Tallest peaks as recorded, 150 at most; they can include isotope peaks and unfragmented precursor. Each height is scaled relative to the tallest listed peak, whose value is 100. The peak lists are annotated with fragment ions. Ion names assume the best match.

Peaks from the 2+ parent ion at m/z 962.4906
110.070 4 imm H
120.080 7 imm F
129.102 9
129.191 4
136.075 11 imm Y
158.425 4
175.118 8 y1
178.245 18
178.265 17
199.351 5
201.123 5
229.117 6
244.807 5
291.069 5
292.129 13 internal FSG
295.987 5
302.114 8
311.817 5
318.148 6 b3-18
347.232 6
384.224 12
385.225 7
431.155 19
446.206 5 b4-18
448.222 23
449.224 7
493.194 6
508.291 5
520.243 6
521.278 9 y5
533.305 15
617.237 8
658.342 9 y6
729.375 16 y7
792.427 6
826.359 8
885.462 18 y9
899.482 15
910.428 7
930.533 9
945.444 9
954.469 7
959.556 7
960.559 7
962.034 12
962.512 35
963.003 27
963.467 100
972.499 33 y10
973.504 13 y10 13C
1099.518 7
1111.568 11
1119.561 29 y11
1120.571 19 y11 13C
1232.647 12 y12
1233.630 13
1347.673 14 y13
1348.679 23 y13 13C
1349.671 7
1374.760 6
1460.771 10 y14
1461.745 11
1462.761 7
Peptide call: ATYQLDLFSGVAHGFAAR - confident
PTMs: none
Chemical formula: C88H130N24O25
Precursor mass error: +1.4 ppm
Bond coverage: 10 of 17
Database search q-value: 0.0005
Precursor neutral mass: 1922.967 Da
Specificity: one end was not made by the enzyme

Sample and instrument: Conditions of this sample: organism: Saccharomyces cerevisiae. Digestion: trypsin. Tandem mass spectra were obtained by HCD.